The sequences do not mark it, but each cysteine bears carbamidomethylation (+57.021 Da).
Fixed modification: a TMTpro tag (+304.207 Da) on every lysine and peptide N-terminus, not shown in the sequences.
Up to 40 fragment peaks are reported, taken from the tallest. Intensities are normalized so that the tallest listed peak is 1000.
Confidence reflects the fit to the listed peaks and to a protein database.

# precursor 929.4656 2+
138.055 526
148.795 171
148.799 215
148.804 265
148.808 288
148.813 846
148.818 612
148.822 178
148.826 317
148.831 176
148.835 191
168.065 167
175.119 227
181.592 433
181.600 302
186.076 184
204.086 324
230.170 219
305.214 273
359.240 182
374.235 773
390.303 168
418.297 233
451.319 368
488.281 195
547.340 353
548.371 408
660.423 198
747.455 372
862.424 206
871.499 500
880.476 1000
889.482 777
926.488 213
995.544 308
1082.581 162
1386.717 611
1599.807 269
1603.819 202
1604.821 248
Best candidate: S(ph)PSLNLGSTEEAIR, probability 0.90
Elemental formula: C69[13C]7H130N19[15N]2O30P | Monoisotopic mass: 1856.9206 Da | Bonds covered: 5 of 13 | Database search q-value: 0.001 | Protein match: Caveolae-associated protein 2 (Cavin2, Q63918) | Position in protein: 35-48 | Termini: one end was not made by the enzyme | Residues the ladder does not order: P2-L6, G7-E10, A12-I13
Peak annotations:
880.476,parent-98(2+)
1386.717,y(13)
305.214,intact tag
175.119,y(1)
862.424,y(8)
488.281,y(4)
359.240,y(3)

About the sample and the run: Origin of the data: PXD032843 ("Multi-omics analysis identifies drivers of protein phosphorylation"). The sample material stems from Mus musculus. The study asks which genetic factors drive protein phosphorylation across genetically diverse mice. Heart, kidney and liver from one male and one female mouse of each of 58 Collaborative Cross strains were profiled for proteins, phosphopeptides and transcripts. Phosphorylation QTL were mapped and mediation analysis identified kinases and other regulators. Each run is a TMT multiplex of many mice. Conditions of this sample: strain: Collaborative Cross strains (mixed in multiplex); material: heart; treatment: fasted 6 hours; extract: Fe-NTA phosphopeptide enrichment; multiplexed samples: male and female mice of 58 Collaborative Cross strains plus pooled reference. Digest: trypsin. Method used for fragmentation: HCD.